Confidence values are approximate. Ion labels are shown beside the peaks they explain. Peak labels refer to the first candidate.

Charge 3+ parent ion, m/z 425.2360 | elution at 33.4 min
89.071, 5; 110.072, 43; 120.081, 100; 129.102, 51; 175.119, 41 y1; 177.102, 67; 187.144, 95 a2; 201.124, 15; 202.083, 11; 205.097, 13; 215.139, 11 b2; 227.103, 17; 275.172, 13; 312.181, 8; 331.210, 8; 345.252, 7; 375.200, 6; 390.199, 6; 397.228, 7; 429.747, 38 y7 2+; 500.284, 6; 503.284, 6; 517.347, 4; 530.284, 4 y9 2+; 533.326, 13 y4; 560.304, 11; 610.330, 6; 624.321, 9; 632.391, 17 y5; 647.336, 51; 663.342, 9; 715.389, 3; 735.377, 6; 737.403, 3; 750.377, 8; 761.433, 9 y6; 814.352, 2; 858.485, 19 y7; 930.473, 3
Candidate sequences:
  TISNPEVVMKR (very high)
Elemental formula: C54H96N16O17S; Calculated monoisotopic mass: 1272.6860 Da; Error: +0.1 ppm; Bond coverage: 6 of 10; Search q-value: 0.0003; Protein match: Afadin (Afdn, Q9QZQ1); Location: 214-224; Organism: Mus musculus; Measured neutral mass: 1272.686 Da
Another precursor seems to contribute: GFSGLDGAK [z=2] - b2 205.097, y3 275.172, y4 390.199, y5 503.284, y6 560.304, y7 647.336

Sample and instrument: The sample derives from Mus musculus. Sample details: material: nuclear extract; extract: GFP-trap immunoprecipitate. The enzyme used for digestion was trypsin. Spectra were acquired by HCD fragmentation; the instrument was Q Exactive HF-X.